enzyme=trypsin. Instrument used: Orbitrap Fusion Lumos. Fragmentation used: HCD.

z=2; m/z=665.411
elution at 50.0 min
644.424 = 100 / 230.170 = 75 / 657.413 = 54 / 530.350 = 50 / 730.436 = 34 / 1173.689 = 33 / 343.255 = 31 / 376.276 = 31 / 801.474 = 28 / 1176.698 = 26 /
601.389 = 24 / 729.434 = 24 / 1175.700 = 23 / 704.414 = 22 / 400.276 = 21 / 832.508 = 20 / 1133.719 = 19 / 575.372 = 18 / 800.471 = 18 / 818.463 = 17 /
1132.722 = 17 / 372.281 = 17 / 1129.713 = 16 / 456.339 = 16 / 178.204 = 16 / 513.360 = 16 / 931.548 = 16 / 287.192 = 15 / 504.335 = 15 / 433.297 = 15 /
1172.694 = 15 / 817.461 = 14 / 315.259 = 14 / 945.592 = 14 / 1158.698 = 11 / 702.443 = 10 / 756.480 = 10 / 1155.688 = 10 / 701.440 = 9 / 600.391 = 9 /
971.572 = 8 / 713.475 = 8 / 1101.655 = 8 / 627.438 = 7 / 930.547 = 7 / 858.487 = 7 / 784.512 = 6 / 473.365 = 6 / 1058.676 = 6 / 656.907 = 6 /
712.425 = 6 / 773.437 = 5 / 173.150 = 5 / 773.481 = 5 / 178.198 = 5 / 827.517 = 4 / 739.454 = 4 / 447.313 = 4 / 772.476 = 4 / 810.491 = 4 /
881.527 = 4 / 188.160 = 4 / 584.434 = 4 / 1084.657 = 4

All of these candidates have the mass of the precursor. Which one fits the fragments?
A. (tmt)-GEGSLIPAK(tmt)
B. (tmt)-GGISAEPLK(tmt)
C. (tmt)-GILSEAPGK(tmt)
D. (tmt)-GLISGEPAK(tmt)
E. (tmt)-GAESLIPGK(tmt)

C fits best. b and y ions with a match: 3 for A, 2 for B, 13 for C, 10 for D and 5 for E.

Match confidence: 99%
Peak annotations: [(230.170, "cleaved tag"), (287.192, "b1"), (372.281, "a2"), (376.276, "y1"), (400.276, "b2"), (433.297, "y2"), (513.360, "b3"), (530.350, "y3"), (600.391, "b4"), (601.389, "y4"), (701.440, "a5"), (712.425, "y5-H2O"), (729.434, "b5"), (730.436, "y5"), (772.476, "a6"), (800.471, "b6"), (817.461, "y6"), (930.547, "y7")]